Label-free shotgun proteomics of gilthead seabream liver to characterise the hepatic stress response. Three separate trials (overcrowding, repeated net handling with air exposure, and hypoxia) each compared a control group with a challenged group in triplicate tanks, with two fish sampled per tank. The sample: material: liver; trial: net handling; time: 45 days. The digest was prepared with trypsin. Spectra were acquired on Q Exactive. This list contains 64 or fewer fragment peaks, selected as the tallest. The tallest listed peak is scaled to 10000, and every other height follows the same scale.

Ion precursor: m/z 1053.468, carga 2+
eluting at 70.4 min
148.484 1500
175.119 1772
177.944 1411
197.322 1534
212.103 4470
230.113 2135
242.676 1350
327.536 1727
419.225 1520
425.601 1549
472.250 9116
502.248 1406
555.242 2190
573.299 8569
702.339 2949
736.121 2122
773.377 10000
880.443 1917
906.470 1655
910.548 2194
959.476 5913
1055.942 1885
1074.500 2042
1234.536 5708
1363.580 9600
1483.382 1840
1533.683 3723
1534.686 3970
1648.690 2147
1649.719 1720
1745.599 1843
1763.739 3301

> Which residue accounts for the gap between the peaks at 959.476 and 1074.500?
gap=115.024; residue=aspartate (D); residue mass=115.027

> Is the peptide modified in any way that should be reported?
Yes, namely carbamidomethylation on C10.

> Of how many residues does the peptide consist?
20 residues long.

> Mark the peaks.
773.377 (y7), 1363.580 (y12), 472.250 (y4), 573.299 (y5), 959.476 (y9), 1234.536 (y11), 212.103 (b3-H2O), 1534.686 (y14 isotope), 1533.683 (y14), 1763.739 (y16), 702.339 (y6), 555.242 (b6-H2O), 230.113 (b3), 1074.500 (y10), 175.119 (y1)

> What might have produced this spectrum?
1. GTALDDGIEC(cam)DSVAETPAER (confident)

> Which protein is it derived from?
Caspase-3 (CASP3, A0A671VEE6), residues 180 to 199.

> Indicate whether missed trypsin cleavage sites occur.
None.

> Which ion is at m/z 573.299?
The annotation at m/z 573.299 is y5, which stands for the last 5 residues (TPAER), charge 1+.

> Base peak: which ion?
At m/z 773.377 the ion is y7, which denotes the last 7 residues (AETPAER), charge 1+.